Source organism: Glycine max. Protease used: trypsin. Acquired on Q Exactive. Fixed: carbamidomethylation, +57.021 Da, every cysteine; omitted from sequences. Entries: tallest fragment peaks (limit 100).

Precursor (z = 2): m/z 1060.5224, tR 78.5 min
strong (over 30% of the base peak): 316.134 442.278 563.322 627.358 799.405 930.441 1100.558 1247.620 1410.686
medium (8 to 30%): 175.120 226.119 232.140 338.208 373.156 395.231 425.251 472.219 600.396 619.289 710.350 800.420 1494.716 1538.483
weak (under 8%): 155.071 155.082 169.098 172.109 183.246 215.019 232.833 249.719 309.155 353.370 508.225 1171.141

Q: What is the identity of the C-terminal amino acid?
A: Arginine [R].

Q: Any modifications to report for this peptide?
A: Yes. To report: cyclisation to pyroglutamate on the N-terminus and oxidation on M7.

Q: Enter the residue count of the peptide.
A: 20 residues in total.

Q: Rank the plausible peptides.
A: (-17.03)-QLIGPAM(+15.99)YFGLMGDGQPIGR (0.99)

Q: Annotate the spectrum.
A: y6 at 627.358, y4 at 442.278, y11 at 1100.558, y8 at 799.405, b6 at 563.322, y13 at 1410.686, y9 at 930.441, y12 at 1247.620, int. PAM(+15.99) at 316.134, y2 at 232.140, b4 at 395.231, int. GPAM(+15.99) at 373.156, int. QP at 226.119, b7 at 710.350, y1 at 175.120, b3 at 338.208, y4-NH3 at 425.251, int. GP at 155.082, int. PA at 169.098

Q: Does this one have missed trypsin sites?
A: No.